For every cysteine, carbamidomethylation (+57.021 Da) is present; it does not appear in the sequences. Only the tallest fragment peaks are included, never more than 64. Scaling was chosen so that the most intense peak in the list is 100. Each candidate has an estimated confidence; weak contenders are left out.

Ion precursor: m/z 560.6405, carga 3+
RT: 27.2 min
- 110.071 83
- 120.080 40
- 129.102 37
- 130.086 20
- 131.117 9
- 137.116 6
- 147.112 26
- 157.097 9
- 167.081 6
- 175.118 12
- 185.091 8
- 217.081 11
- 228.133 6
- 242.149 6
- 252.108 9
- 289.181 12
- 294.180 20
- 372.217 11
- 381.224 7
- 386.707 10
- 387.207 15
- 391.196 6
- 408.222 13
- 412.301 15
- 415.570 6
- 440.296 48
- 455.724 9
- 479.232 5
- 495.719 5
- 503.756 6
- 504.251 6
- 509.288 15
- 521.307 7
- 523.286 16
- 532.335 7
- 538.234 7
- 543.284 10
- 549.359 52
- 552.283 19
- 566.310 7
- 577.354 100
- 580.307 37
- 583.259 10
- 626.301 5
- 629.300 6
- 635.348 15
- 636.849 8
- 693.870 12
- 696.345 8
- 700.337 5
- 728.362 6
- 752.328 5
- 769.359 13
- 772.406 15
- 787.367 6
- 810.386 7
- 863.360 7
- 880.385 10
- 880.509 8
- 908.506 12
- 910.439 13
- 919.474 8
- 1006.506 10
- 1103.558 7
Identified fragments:
mz,ion
147.112,y1 +K
294.180,y2 +F
408.222,y3 +N
521.307,y4 +I
635.348,y5 +N
772.406,y6 +H
386.707,y6++
919.474,y7 +F
1006.506,y8 +S
503.756,y8++
1103.558,y9 +P
552.283,y9++
440.296,b4
577.354,b5 +H
289.181,b5++
381.224,b7++ +PS
908.506,b8 +F
523.286,b9++ +H
580.307,b10++ +N
636.849,b11++ +I
693.870,b12++ +N
129.102,y1-H2O
130.086,y1-NH3
391.196,y3-NH3
120.080,b2-NH3++
372.217,b7-H2O++
412.301,a4
549.359,a5
880.509,a8
157.097,internal PS-CO
167.081,internal PS-H2O
185.091,internal PS
228.133,internal NI
252.108,internal HN
479.232,internal HNIN
583.259,internal PSFHN
696.345,internal PSFHNI
110.071,immonium H
Top candidate: RVIAHPSFHNINFK [very strong, 99%]
Mods: none | Elemental formula: C78H118N24O18 | Calculated monoisotopic mass: 1678.9056 Da | Error: -3.5 ppm | Taxon: Homo sapiens | Precursor neutral mass: 1678.900 Da

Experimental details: The specimen is from Homo sapiens. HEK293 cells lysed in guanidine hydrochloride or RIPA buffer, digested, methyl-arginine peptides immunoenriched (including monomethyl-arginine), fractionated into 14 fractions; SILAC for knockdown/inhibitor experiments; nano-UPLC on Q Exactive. Conditions of this sample: strain: HEK293; material: cells; extract: total proteome; method: SILAC labelling; fraction: 13. Enzyme used for proteolysis: trypsin. Fragmentation was done with HCD.